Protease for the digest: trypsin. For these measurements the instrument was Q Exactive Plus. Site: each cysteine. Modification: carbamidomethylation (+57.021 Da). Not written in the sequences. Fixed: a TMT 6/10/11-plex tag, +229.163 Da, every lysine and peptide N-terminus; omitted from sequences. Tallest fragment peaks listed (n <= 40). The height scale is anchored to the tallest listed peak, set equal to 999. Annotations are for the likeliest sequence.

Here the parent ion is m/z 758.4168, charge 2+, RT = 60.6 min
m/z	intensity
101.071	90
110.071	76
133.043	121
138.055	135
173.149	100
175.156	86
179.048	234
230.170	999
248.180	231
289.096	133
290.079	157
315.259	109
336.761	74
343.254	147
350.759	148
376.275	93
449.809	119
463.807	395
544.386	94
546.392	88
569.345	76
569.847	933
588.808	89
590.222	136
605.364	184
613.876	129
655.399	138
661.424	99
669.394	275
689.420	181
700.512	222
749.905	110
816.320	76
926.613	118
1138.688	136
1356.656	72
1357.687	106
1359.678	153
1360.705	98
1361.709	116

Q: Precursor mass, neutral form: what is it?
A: 1514.819 Da, found by subtracting 1.00728 from the m/z and multiplying the difference by 2.

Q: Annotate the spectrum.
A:
| m/z | ion |
|---|---|
| 179.048 | y1 +C |
| 590.222 | y5 |
| 816.320 | y7 +PE |
| 343.254 | b1 +L |
| 700.512 | b2 +K |
| 926.613 | b4 +PE |
| 463.807 | b4^2 |
| 1138.688 | b6 +PD |
| 569.847 | b6^2 |
| 605.364 | b7^2 +A |
| 669.394 | b8^2 +Q |
| 289.096 | y2-H2O |
| 290.079 | y2-NH3 |
| 315.259 | a1 |
| 749.905 | precursor-NH3^2 |
| 101.071 | Imm-Q |
| 133.043 | Imm-C(cam) |
| 230.170 | tag ion |

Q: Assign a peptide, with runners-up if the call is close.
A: LKPEPDAQC (high)

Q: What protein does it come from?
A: Albumin (ALB, P35747), residues 139 to 147 (shared; other genes: 1).

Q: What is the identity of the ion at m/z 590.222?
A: m/z 590.222 is assigned as y5, that is, the last 5 residues (PDAQC), charge 1+.